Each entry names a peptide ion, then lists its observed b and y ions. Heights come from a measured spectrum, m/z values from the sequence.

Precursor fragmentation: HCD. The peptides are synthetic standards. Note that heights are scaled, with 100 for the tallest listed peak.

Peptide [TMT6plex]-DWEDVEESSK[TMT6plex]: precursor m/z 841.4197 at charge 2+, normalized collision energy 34
> 345.197 90 <b1>
> 376.276 28 <y1>
> 463.308 22 <y2>
> 531.276 19 <b2>
> 550.340 39 <y3>
> 660.319 28 <b3>
> 679.382 26 <y4>
> 775.346 100 <b4>
> 808.425 26 <y5>
> 874.414 19 <b5>
> 907.493 33 <y6>
> 1003.457 24 <b6>
> 1022.520 14 <y7>
> 1132.500 15 <b7>
> 1151.563 8 <y8>
> 1219.532 5 <b8>
> 1306.564 2 <b9>
> 1337.642 12 <y9>

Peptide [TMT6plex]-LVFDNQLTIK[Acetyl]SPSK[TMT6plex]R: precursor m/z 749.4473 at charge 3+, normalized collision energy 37
> 175.119 34 <y1>
> 266.692 3 <y2++>
> 310.208 2 <y3++>
> 343.254 100 <b1>
> 358.734 19 <y4++>
> 402.250 11 <y5++>
> 442.323 87 <b2>
> 487.303 14 <y6++>
> 532.377 3 <y2>
> 543.845 11 <y7++>
> 589.391 37 <b3>
> 594.369 19 <y8++>
> 619.409 2 <y3>
> 650.911 10 <y9++>
> 704.418 65 <b4>
> 714.940 6 <y10++>
> 716.462 30 <y4>
> 771.962 27 <y11++>
> 803.494 35 <y5>
> 818.461 29 <b5>
> 829.475 8 <y12++>
> 903.010 16 <y13++>
> 946.520 30 <b6>
> 952.544 13 <y14++>
> 973.599 31 <y6>
> 1036.611 13 <b14++>
> 1059.604 11 <b7>
> 1086.683 18 <y7>
> 1160.651 8 <b8>
> 1187.731 29 <y8>
> 1273.735 3 <b9>
> 1300.815 6 <y9>

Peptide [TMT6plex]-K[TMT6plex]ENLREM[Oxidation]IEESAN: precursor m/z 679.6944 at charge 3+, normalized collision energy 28
> 133.061 100 <y1>
> 204.098 31 <y2>
> 291.130 8 <y3>
> 358.739 8 <b2++>
> 809.455 15 <b9++>
> 873.977 23 <b10++>
> 917.493 31 <b11++>
> 953.011 46 <b12++>

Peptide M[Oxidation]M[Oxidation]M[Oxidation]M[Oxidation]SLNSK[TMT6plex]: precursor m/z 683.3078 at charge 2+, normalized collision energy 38
> 295.078 44 <b2>
> 376.276 34 <y1>
> 442.113 12 <b3>
> 463.308 61 <y2>
> 536.272 5 <y7++>
> 577.351 100 <y3>
> 589.149 3 <b4>
> 690.435 40 <y4>
> 777.467 63 <y5>
> 924.502 12 <y6>
> 1071.538 3 <y7>

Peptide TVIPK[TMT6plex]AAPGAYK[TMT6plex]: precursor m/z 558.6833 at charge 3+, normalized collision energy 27
> 201.123 28 <b2>
> 314.207 10 <b3>
> 376.276 9 <y1>
> 382.729 60 <y5++>
> 384.763 1 <b5++>
> 418.247 3 <y6++>
> 420.281 5 <b6++>
> 455.800 13 <b7++>
> 539.339 8 <y2>
> 610.376 4 <y3>
> 632.395 3 <y8++>
> 667.398 9 <y4>
> 680.921 74 <y9++>
> 737.463 11 <y10++>
> 764.450 100 <y5>
> 835.488 6 <y6>
> 839.555 2 <b6>
> 906.525 2 <y7>
> 910.592 15 <b7>

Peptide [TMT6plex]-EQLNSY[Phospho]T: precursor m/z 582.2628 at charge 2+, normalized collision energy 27
> 120.066 14 <y1>
> 359.213 5 <b1>
> 363.095 17 <y2>
> 450.127 24 <y3>
> 487.271 22 <b2>
> 564.170 5 <y4>
> 600.355 39 <b3>
> 714.398 100 <b4>
> 801.430 40 <b5>
> 1044.460 6 <b6>

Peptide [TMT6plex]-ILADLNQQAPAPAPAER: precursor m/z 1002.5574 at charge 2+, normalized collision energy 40
> 175.119 44 <y1>
> 304.162 4 <y2>
> 343.254 91 <b1>
> 375.199 2 <y3>
> 456.338 50 <b2>
> 472.251 26 <y4>
> 527.375 23 <b3>
> 543.289 4 <y5>
> 640.341 27 <y6>
> 642.402 100 <b4>
> 711.378 5 <y7>
> 755.486 20 <b5>
> 808.431 38 <y8>
> 869.529 22 <b6>
> 879.468 20 <y9>
> 997.588 14 <b7>
> 1007.527 8 <y10>
> 1125.646 9 <b8>
> 1135.585 7 <y11>
> 1196.684 6 <b9>
> 1249.628 9 <y12>
> 1362.712 33 <y13>
> 1477.739 7 <y14>
> 1548.776 11 <y15>
> 1661.861 11 <y16>
> 1829.996 4 <b16>